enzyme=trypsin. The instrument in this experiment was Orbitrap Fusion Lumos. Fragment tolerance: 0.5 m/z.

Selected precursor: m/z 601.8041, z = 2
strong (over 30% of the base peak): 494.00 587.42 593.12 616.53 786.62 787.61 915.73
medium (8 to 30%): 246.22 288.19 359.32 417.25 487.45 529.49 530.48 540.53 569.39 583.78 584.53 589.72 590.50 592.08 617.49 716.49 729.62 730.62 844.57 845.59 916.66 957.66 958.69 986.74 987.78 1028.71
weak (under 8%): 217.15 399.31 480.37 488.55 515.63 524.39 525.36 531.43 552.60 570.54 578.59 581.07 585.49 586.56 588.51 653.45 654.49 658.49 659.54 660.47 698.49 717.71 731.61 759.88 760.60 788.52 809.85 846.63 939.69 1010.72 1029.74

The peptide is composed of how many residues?
Its length is 11 residues.

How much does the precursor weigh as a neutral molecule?
It is 1201.594 Da, since (m/z − 1.00728) × 2 gives that value.

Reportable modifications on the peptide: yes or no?
No modification to report.

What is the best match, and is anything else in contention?
TDAEGLEQIAR
Confidence: secure
Could also be: n/a

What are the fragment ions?
246.22 -> y2+ | 359.32 -> y3+ | 487.45 -> y4+ | 616.53 -> y5+ | 729.62 -> y6+ | 786.62 -> y7+ | 915.73 -> y8+ | 986.74 -> y9+ | 494.00 -> y9++ | 217.15 -> b2+ | 288.19 -> b3+ | 417.25 -> b4+ | 587.42 -> b6+ | 716.49 -> b7+ | 844.57 -> b8+ | 957.66 -> b9+ | 1028.71 -> b10+ | 399.31 -> b4-H2O+ | 569.39 -> b6-H2O+ | 698.49 -> b7-H2O+ | 939.69 -> b9-H2O+ | 1010.72 -> b10-H2O+ | 593.12 -> precursor-H2O++ | 488.55 -> y4+ isotope | 570.54 -> b6-H2O+ isotope | 588.51 -> b6+ isotope | 617.49 -> y5+ isotope | 730.62 -> y6+ isotope | 787.61 -> y7+ isotope | 916.66 -> y8+ isotope | 958.69 -> b9+ isotope | 987.78 -> y9+ isotope | 1029.74 -> b10+ isotope

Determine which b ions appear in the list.
b2, b3, b4, b6, b7, b8, b9 and b10.

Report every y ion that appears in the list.
y2, y3, y4, y5, y6, y7, y8 and y9.